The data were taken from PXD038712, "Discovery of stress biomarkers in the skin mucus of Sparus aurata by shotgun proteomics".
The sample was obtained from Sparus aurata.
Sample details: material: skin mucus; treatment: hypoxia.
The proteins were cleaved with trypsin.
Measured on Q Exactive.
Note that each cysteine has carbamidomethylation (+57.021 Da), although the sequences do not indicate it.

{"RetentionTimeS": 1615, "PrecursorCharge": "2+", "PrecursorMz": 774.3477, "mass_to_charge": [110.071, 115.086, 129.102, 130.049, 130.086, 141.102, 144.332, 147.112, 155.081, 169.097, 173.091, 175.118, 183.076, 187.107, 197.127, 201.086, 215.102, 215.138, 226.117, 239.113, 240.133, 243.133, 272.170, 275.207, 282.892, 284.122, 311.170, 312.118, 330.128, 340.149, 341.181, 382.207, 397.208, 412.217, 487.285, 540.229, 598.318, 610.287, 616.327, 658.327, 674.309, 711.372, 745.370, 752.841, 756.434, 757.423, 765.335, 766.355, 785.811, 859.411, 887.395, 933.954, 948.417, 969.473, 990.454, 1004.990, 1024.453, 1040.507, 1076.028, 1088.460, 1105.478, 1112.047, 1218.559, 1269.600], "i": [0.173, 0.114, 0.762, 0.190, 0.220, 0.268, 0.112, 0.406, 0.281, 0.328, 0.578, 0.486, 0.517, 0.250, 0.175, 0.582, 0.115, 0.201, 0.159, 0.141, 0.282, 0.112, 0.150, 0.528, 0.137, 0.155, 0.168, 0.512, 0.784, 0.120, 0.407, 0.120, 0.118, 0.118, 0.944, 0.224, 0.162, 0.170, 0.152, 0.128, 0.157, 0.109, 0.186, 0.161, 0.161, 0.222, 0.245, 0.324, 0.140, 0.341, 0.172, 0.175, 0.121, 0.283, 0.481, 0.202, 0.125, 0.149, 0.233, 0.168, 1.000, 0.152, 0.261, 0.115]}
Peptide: EAEIDMNEEPDKK, probability 99%
Formula: C63H102N16O27S
Share of listed intensity explained: 58%
Source protein: Lissencephaly-1 homolog (PAFAH1B1, A0A671X8S4)
Protein positions: 34-46
Taxon: Sparus aurata
Stretches of unproven order: E1-A2, P10-D11
Peak assignments: {"y1": 147.112, "y2": 275.207, "y4": 487.285, "y5": 616.327, "y6": 745.370, "y7": 859.411, "y8": 990.454, "y9": 1105.478, "y10": 1218.559, "y11^2": 674.309, "b2": 201.086, "b3": 330.128, "y1-H2O": 129.102, "y1-NH3": 130.086, "y5-H2O": 598.318, "y9-NH3": 1088.460, "b2-H2O": 183.076, "b3-H2O": 312.118, "b5-H2O": 540.229, "a2": 173.091, "parent-H2O^2": 765.335, "internal EI-CO": 215.138, "internal EI": 243.133, "internal PDK": 341.181}